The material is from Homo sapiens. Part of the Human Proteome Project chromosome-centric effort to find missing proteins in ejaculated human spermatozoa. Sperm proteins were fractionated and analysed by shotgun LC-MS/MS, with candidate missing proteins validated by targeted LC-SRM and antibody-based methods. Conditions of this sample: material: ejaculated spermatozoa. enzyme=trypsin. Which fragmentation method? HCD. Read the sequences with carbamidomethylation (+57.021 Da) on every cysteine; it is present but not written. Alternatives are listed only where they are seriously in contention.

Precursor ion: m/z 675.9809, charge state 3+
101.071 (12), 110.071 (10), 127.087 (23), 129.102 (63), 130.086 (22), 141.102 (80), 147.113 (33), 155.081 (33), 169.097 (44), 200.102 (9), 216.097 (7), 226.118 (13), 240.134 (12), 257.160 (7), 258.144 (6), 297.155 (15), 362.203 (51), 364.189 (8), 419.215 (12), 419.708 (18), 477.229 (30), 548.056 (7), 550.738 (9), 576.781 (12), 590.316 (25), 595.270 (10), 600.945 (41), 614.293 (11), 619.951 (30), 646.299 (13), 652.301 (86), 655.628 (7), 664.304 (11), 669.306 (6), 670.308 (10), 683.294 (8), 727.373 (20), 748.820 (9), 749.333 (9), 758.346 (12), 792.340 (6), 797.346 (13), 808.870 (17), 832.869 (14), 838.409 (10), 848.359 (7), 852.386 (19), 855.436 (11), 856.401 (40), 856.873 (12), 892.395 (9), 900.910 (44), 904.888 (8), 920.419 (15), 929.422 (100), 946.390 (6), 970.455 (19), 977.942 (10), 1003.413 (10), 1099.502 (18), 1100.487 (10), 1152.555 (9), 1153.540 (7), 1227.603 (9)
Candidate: APGPSTCQKEN(deam)QHLDSQK - good, 90%; alternatively APGPSTCQKENQ(deam)HLDSQK - speculative, 10%
Positional isomers that this scan does not fully resolve.
Modified residues: deamidation on N11
Calculated mass: 2024.9222 Da
Mass error: -0.6 ppm
Source protein: A-kinase anchor protein 4 (AKAP4, Q5JQC9)
Position in protein: 606-623
Neutral mass: 2024.921 Da
Order taken from the database: C7-Q8, S16-Q17
Ion assignments (first sequence):
ion	m/z
y1	147.113
y3	362.203
y4	477.229
y5	590.316
y6	727.373
y6(2+)	364.189
y7	855.436
y8	970.455
y9	1099.502
y10	1227.603
y12(2+)	758.346
y13(2+)	808.870
y14(2+)	852.386
y15(2+)	900.910
y15(3+)	600.945
y16(2+)	929.422
y16(3+)	619.951
y17(2+)	977.942
y17(3+)	652.301
b2	169.097
b3	226.118
b15(2+)	832.869
y1-H2O	129.102
y1-NH3	130.086
y2-H2O	257.160
y2-NH3	258.144
y7-NH3	838.409
y7-H2O(2+)	419.215
y7-NH3(2+)	419.708
y12-H2O(2+)	749.333
y15-NH3(2+)	892.395
y16-H2O(2+)	920.419
a2	141.102
prec-NH3(3+)	670.308
int. PG-CO	127.087
int. PG	155.081
int. SQ	216.097
immonium Q	101.071
immonium H	110.071